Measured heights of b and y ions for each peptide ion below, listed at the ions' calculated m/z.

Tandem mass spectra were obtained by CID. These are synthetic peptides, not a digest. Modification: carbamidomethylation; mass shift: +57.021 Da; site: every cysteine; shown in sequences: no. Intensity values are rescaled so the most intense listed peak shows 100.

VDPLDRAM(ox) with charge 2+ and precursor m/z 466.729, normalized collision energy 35
166.05=1 "y1";215.10=4 "b2";359.68=100 "y6 2+";417.19=4 "y7 2+";508.22=3 "y4";621.30=1 "y5";
718.36=10 "y6";767.40=2 "b7"

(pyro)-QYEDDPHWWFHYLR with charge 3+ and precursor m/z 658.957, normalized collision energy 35
275.10=9 "b2";288.20=2 "y2";294.67=6 "y4 2+";368.20=3 "y5 2+";404.15=7 "b3";451.27=12 "y3";
461.24=10 "y6 2+";519.17=5 "b4";554.28=23 "y7 2+";588.33=17 "y4";622.81=22 "y8 2+";634.20=5 "b5";
671.34=100 "y9 2+";728.85=16 "y10 2+";731.25=8 "b6";735.39=11 "y5";762.80=3 "b11 2+";786.36=38 "y11 2+";
844.33=5 "b12 2+";850.88=10 "y12 2+";868.31=7 "b7";921.47=9 "y6";1054.39=4 "b8";1107.55=12 "y7";
1240.47=2 "b9";1387.54=2 "b10"

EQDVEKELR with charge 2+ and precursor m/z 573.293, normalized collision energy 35
175.12=7 "y1";258.11=6 "b2";288.20=100 "y2";337.70=4 "y5 2+";373.14=4 "b3";387.23=26 "y6 2+";
417.25=24 "y3";429.70=10 "b7 2+";444.74=29 "y7 2+";472.20=4 "b4";486.24=3 "b8 2+";508.77=33 "y8 2+";
545.34=55 "y4";601.25=6 "b5";674.38=57 "y5";729.34=4 "b6";773.45=24 "y6";858.38=29 "b7";
888.48=37 "y7";971.47=5 "b8";1016.54=1 "y8"

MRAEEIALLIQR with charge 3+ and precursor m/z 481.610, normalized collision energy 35
175.12=4 "y1";265.18=6 "y4 2+";303.18=16 "y2";321.72=11 "y5 2+";357.24=11 "y6 2+";365.68=5 "b6 2+";
401.20=25 "b7 2+";416.26=72 "y3";457.74=63 "b8 2+";514.28=100 "b9 2+";529.35=35 "y4";570.83=32 "b10 2+";
578.34=1 "y10 2+";617.27=14 "b5";634.86=11 "b11 2+";642.43=17 "y5";656.39=1 "y11 2+";713.47=4 "y6";
730.36=7 "b6";801.39=15 "b7";914.48=18 "b8";1027.56=3 "b9"

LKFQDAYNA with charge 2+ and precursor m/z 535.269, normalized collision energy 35
204.10=11 "y2";242.19=10 "b2";367.16=10 "y3";389.25=4 "b3";433.72=8 "b7 2+";438.20=6 "y4";
478.73=6 "y8 2+";490.75=100 "b8 2+";517.31=37 "b4";553.23=11 "y5";632.34=13 "b5";681.28=4 "y6";
703.38=19 "b6";828.35=27 "y7";866.44=41 "b7";956.45=2 "y8";980.48=3 "b8"

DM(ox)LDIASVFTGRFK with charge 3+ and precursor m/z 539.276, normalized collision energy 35
263.07=8 "b2";376.15=2 "b3";378.21=1 "y6 2+";471.26=2 "y8 2+";491.18=2 "b4";507.30=17 "y4";
563.32=5 "y10 2+";608.35=2 "y5";620.84=44 "y11 2+";677.38=100 "y12 2+";755.42=3 "y6"

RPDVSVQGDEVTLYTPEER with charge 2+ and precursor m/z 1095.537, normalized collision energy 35
369.19=19 "b3";468.26=5 "b4";530.26=10 "y4";542.26=1 "b10 2+";555.29=2 "b5";631.30=7 "y5";
642.31=2 "b12 2+";654.36=4 "b6";698.86=2 "b13 2+";768.86=2 "y13 2+";780.39=2 "b14 2+";782.42=11 "b7";
794.37=4 "y6";818.40=3 "y14 2+";830.91=4 "b15 2+";839.44=4 "b8";861.91=3 "y15 2+";879.44=3 "b16 2+";
907.45=11 "y7";911.45=2 "y16 2+";954.46=100 "b9";968.96=2 "y17 2+";1008.50=11 "y8";1017.49=10 "y18 2+";
1083.51=9 "b10";1107.57=18 "y9";1182.57=9 "b11";1236.61=97 "y10";1283.62=5 "b12";1351.64=4 "y11";
1396.71=10 "b13";1408.66=16 "y12";1536.72=1 "y13";1559.77=10 "b14";1635.79=5 "y14";1660.82=15 "b15";
1722.82=17 "y15";1821.89=54 "y16";1886.91=30 "b17";1936.91=47 "y17"

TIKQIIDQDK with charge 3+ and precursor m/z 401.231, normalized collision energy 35
147.11=5 "y1";215.14=100 "b2";292.69=5 "b5 2+";309.66=13 "y5 2+";349.23=23 "b6 2+";390.20=26 "y3";
430.23=3 "y7 2+";471.29=10 "b4";494.28=62 "y8 2+";505.23=74 "y4";528.29=3 "b9 2+";550.82=5 "y9 2+";
584.38=36 "b5";618.31=15 "y5"

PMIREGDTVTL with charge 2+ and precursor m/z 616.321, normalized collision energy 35
229.10=3 "b2";233.15=22 "y2";314.17=2 "b5 2+";332.22=2 "y3";342.18=2 "b3";400.19=4 "b7 2+";
433.27=1 "y4";445.73=2 "y8 2+";450.72=12 "b8 2+";498.29=6 "b4";500.25=19 "b9 2+";502.27=3 "y9 2+";
550.77=100 "b10 2+";567.79=2 "y10 2+";627.33=2 "b5";684.35=2 "b6";799.38=11 "b7";890.46=3 "y8";
900.42=11 "b8";999.49=52 "b9";1003.54=6 "y9";1100.54=3 "b10"

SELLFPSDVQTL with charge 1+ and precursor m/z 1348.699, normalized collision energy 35
443.25=1 "b4";590.32=4 "b5";687.37=2 "b6";759.39=100 "y7";774.40=5 "b7";889.43=4 "b8";
906.46=41 "y8";988.50=30 "b9";1019.54=8 "y9";1116.56=20 "b10";1132.62=12 "y10";1217.60=29 "b11"

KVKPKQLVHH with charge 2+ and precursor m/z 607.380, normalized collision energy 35
228.17=8 "b2";293.14=5 "y2";355.24=4 "b6 2+";356.27=13 "b3";392.20=3 "y3";411.78=2 "b7 2+";
429.75=7 "y7 2+";453.32=2 "b4";461.32=2 "b8 2+";493.80=33 "y8 2+";505.29=4 "y4";529.85=37 "b9 2+";
543.33=43 "y9 2+";581.41=5 "b5";633.35=5 "y5";709.47=3 "b6";761.44=5 "y6";822.56=5 "b7";
858.49=72 "y7";921.62=28 "b8";986.59=10 "y8";1058.68=100 "b9";1085.66=2 "y9"

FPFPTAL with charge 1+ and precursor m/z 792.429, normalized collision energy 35
245.13=5 "b2";304.19=2 "y3";392.20=16 "b3";401.24=100 "y4";489.25=3 "b4";548.31=54 "y5";
590.30=11 "b5";645.36=15 "y6";661.33=54 "b6"

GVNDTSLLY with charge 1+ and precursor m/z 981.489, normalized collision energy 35
386.17=1 "b4";487.21=4 "b5";495.28=1 "y4";574.25=6 "b6";596.33=1 "y5";687.33=37 "b7";
800.41=100 "b8";825.40=3 "y7"

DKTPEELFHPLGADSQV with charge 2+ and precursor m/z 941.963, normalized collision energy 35
333.18=3 "y3";345.18=7 "b3";442.23=2 "b4";448.20=1 "y4";571.27=3 "b5";576.26=5 "y6";
654.34=3 "b11 2+";656.83=2 "y12 2+";682.85=2 "b12 2+";689.35=6 "y7";700.31=6 "b6";718.36=4 "b13 2+";
769.88=16 "y14 2+";775.88=23 "b14 2+";786.40=100 "y8";813.40=7 "b7";819.39=3 "b15 2+";820.40=19 "y15 2+";
883.42=38 "b16 2+";884.45=43 "y16 2+";923.46=44 "y9";960.47=13 "b8";1070.53=19 "y10";1097.53=90 "b9";
1183.61=14 "y11";1194.58=2 "b10";1307.66=19 "b11";1312.65=9 "y12";1364.68=3 "b12";1435.72=6 "b13";
1441.70=2 "y13";1538.75=49 "y14";1550.75=11 "b14";1637.78=2 "b15";1639.80=10 "y15"